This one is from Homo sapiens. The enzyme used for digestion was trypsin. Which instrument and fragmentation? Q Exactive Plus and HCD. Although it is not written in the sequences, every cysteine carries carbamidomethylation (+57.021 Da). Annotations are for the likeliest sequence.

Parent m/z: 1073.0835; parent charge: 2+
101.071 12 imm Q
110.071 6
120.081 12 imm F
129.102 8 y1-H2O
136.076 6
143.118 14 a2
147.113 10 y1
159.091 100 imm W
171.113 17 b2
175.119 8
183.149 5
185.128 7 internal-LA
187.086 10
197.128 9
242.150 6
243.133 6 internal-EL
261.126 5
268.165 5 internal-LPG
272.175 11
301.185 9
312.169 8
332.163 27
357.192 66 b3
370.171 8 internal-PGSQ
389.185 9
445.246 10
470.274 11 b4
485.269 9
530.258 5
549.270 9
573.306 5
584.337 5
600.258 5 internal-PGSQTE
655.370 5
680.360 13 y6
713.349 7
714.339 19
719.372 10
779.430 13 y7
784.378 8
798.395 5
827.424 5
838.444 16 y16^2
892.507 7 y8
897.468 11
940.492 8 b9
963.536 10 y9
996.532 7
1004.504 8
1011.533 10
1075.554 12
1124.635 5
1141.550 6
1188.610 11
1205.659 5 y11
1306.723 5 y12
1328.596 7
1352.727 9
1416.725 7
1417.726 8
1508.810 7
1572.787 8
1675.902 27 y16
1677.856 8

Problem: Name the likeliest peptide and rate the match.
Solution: AVWLPGSQTELAIVTADFVK
Match confidence: 99%

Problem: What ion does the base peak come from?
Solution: The ion at m/z 159.091 is imm W, corresponding to the immonium ion of tryptophan.